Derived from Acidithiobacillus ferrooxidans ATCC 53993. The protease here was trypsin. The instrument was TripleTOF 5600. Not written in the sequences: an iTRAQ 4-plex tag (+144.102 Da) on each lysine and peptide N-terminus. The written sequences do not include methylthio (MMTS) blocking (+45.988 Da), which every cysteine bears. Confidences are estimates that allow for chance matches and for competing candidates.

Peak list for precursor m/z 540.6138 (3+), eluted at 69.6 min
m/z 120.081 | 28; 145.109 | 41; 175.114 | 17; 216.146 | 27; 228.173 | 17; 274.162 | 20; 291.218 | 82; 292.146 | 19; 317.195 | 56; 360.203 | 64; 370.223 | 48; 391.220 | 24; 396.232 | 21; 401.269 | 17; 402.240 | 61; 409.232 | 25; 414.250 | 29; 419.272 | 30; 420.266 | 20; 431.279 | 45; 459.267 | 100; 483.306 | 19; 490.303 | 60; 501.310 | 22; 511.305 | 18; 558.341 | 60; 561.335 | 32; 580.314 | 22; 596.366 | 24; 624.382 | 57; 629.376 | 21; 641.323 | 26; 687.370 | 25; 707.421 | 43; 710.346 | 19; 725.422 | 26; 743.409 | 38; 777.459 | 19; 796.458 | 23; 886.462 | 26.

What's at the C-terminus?
Lysine, written K.

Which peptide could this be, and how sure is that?
ATPPITANCAAQK
Reliability: near certain

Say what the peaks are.
ion	m/z
intact tag	145.109
b1	216.146
y1	291.218
b2	317.195
b3-H2O	396.232
y2-NH3	402.240
b3	414.250
y2	419.272
a4	483.306
y3	490.303
b4	511.305
b5	624.382
b6-H2O	707.421
y5	710.346
b6	725.422
b7	796.458